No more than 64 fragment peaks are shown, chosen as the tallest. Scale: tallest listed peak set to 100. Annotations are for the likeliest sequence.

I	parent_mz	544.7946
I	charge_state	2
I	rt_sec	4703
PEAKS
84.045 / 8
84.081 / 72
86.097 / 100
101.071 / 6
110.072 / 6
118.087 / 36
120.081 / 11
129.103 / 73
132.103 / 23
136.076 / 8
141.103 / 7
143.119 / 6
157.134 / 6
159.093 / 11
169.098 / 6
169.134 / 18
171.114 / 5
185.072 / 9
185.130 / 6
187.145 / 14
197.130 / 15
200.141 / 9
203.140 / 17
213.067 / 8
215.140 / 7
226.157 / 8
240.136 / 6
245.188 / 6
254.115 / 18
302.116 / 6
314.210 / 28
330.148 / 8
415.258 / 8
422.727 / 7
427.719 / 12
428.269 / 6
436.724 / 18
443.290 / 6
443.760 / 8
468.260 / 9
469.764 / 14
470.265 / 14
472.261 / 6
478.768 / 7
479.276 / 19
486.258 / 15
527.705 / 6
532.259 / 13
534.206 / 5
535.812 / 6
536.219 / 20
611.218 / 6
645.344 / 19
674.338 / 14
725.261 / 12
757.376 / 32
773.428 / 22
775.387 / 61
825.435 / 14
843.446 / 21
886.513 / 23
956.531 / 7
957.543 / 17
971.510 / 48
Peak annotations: 118.087 is y1 +V, 314.210 is y3 +PV, 415.258 is y4 +T, 428.269 is b3 +KLW, 674.338 is b5 +DM, 775.387 is b6 +T, 436.724 is b7^2+ +P, 971.510 is b8 +V, 486.258 is b8^2+, 757.376 is b6-18, 427.719 is b7-18^2+, 534.206 is int. WDMT, 84.081 is imm(K-17), 86.097 is imm(L/I), 159.093 is imm(W)
Best hit: KLWDMTPVV (confidence 75%); KIWDMTPVV (confidence 20%)
These differ only by I and L, which have the same mass.

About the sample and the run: organism=Homo sapiens. Sample details: run type: fraction series; strain: SK-N-MC expressing HLA-A*02:01; material: cells; health: Ewing sarcoma; treatment: interferon gamma; dose: 100 IU/mL; time: 24 h; extract: HLA class I peptides (bb7.2 immunoprecipitation); fraction: 6. The experiment did not involve protease digestion of the sample. The fragmentation method was HCD, and the measurements were made on Orbitrap Fusion.